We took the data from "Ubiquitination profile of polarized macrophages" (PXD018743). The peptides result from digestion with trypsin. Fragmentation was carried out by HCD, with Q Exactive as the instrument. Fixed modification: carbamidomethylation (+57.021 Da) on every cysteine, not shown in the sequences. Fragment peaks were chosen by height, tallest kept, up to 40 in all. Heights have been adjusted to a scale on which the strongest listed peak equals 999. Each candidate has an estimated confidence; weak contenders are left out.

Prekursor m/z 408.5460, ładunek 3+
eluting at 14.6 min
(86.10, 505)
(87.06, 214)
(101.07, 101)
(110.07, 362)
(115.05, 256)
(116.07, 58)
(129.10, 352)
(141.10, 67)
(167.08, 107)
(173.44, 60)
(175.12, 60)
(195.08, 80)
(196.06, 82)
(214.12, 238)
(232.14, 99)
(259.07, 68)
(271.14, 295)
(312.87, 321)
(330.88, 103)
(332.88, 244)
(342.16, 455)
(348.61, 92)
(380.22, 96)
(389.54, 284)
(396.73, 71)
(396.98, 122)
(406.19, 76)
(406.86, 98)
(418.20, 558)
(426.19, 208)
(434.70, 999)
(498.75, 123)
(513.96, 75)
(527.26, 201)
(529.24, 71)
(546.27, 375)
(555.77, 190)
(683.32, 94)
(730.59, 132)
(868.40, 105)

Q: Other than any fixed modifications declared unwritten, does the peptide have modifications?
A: Yes. To report: a diglycine remnant of ubiquitin on K2.

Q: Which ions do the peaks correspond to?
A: [(86.10, "Imm-L/I"), (87.06, "GG-CO internal"), (101.07, "Imm-Q"), (110.07, "Imm-H"), (115.05, "GG internal"), (175.12, "y(1)+"), (232.14, "y(2)+"), (342.16, "y(6)++"), (406.19, "y(8)++"), (418.20, "y(4)+"), (426.19, "y(9)-NH3++"), (434.70, "y(9)++"), (529.24, "y(5)-NH3+"), (546.27, "y(5)+"), (555.77, "y(10)++"), (683.32, "y(6)+"), (868.40, "y(9)+")]

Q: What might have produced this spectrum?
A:
1. LK[GG]GGAHQGEGR | 99%

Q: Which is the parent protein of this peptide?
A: Lysyl oxidase homolog 3 (Loxl3, Q9Z175), residues 310 to 320.

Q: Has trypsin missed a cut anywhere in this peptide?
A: It has none.

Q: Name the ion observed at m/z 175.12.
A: The annotation at m/z 175.12 is y(1)+, which stands for the last residue (R), charge 1+.